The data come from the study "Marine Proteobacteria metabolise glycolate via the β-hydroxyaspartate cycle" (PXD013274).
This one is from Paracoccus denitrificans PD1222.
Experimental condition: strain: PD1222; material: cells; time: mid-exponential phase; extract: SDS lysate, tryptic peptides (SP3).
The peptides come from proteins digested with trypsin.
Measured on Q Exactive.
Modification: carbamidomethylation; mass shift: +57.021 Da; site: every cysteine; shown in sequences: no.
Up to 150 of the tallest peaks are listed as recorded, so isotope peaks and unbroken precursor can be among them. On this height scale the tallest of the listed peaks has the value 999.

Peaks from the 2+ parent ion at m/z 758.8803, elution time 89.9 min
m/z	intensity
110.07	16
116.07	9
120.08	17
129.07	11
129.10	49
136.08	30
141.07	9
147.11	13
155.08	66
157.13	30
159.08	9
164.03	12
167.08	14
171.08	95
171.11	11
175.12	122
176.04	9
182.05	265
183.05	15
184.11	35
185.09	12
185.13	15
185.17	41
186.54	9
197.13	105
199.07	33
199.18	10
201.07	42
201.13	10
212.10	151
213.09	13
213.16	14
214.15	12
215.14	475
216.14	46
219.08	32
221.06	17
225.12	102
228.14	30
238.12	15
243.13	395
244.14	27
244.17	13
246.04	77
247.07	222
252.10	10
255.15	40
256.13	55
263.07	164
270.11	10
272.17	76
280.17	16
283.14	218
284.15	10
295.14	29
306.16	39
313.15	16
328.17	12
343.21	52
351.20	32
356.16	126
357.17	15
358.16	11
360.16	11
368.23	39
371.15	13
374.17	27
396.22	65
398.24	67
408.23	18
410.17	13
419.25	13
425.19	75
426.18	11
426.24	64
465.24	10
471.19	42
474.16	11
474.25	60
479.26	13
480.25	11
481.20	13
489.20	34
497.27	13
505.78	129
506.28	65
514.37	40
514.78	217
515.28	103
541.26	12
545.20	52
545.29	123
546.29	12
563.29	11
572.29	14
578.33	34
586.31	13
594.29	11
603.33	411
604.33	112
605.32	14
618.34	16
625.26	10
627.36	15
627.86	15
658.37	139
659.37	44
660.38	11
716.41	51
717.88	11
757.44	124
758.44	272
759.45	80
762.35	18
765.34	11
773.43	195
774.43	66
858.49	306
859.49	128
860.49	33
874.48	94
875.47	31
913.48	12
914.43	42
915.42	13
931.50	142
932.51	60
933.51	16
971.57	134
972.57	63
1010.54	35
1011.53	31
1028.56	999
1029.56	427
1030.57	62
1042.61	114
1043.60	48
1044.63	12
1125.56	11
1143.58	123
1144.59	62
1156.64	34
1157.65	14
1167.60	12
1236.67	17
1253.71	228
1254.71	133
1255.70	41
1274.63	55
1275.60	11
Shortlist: {"ELMDPGTGLPSLMR": 0.99}
Modifications: none
Molecular formula: C64H109N17O21S2
Precursor mass error: +2.3 ppm
Intensity explained: 54%
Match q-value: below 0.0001
Source protein: Pyrroline-5-carboxylate reductase (proC, A1B446)
Residues: 239-252
Species: Paracoccus denitrificans
Measured neutral mass: 1515.746 Da
Order not shown by the fragments: E1-L2, P10-S11
Explained peaks: 175.12 -> y1; 306.16 -> y2; 419.25 -> y3; 603.33 -> y5; 716.41 -> y6; 773.43 -> y7; 874.48 -> y8; 931.50 -> y9; 1028.56 -> y10; 514.78 -> y10++; 1143.58 -> y11; 572.29 -> y11++; 1274.63 -> y12; 243.13 -> b2; 374.17 -> b3; 489.20 -> b4; 914.43 -> b9; 586.31 -> y5-NH3; 1010.54 -> y10-H2O; 1011.53 -> y10-NH3; 505.78 -> y10-H2O++; 563.29 -> y11-H2O++; 225.12 -> b2-H2O; 356.16 -> b3-H2O; 471.19 -> b4-H2O; 625.26 -> b6-H2O; 215.14 -> a2; 141.07 -> internal GT-H2O; 155.08 -> internal PG; 159.08 -> internal GT; 167.08 -> internal PS-H2O; 171.11 -> internal GL; 185.09 -> internal PS; 201.13 -> internal SL; 213.09 -> internal DP; 219.08 -> internal MD-CO; 238.12 -> internal PGT-H2O; 247.07 -> internal MD; 256.13 -> internal PGT; 270.11 -> internal DPG; 313.15 -> internal PGTG; 360.16 -> internal LMD; 371.15 -> internal DPGT; 426.24 -> internal PGTGL; 216.14 -> a2 isotope; 244.14 -> b2 isotope; 357.17 -> b3-H2O isotope; 506.28 -> y10-H2O++ isotope; 515.28 -> y10++ isotope; 604.33 -> y5 isotope; 774.43 -> y7 isotope; 932.51 -> y9 isotope; 933.51 -> y9 2nd isotope; 1029.56 -> y10 isotope; 1030.57 -> y10 2nd isotope; 1144.59 -> y11 isotope
Probably mixed in: DM(ox)PNALTVIAMAPR (2+), giving 263.07 -> b2; 272.17 -> y2; 343.21 -> y3; 474.25 -> y4; 545.20 -> b5; 545.29 -> y5; 658.37 -> y6; 757.44 -> y7; 858.49 -> y8; 971.57 -> y9; 1042.61 -> y10; 1156.64 -> y11; 1253.71 -> y12